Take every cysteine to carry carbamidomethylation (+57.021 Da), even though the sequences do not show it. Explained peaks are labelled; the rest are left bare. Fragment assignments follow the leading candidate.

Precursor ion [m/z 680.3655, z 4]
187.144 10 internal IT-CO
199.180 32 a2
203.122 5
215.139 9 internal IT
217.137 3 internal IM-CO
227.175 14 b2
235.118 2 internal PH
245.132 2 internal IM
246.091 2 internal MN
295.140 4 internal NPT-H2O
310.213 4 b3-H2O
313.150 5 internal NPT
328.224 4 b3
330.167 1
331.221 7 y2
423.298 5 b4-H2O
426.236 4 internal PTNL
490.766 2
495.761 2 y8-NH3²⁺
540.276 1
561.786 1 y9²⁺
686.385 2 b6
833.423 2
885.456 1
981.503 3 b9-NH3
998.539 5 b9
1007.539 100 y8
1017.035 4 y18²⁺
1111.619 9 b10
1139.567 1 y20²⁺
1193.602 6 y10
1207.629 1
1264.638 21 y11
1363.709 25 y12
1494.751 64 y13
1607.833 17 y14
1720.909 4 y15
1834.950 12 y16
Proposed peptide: LITIMNPTNLIMVAADPHEIAERR (99%)
Theoretical neutral mass: 2717.4357 Da
Precursor error: -1.0 ppm
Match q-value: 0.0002
Organism: Nitrososphaera viennensis
Neutral mass: 2717.433 Da

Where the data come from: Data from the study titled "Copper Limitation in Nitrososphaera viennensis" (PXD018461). Species: Nitrososphaera viennensis EN76. Proteins were digested with trypsin. These spectra were measured on Q Exactive Plus. Multiply charged fragments may be listed at their singly charged m/z, since the data were charge-deconvoluted.